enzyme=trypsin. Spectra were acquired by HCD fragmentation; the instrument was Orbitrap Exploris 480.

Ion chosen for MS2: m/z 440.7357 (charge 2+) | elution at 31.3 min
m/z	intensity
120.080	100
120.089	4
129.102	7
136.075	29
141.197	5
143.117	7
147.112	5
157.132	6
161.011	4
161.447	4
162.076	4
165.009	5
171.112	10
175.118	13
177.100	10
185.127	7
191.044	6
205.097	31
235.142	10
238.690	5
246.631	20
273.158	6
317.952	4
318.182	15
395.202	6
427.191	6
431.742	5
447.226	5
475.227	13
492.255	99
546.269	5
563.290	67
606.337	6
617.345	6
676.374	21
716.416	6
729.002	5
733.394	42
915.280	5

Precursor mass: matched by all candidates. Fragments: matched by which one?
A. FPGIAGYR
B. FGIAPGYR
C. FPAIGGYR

The answer is B, FGIAPGYR.

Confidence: 0.99
Identified fragments: 120.080 (Imm-F), 136.075 (Imm-Y), 143.117 (internal-GI-CO), 157.132 (internal-IA-CO), 171.112 (internal-GI), 175.118 (y1), 177.100 (a2), 185.127 (internal-IA), 205.097 (b2), 246.631 (y4 2+), 318.182 (b3), 395.202 (y3), 475.227 (y4-NH3), 492.255 (y4), 546.269 (y5-NH3), 563.290 (y5), 676.374 (y6), 733.394 (y7)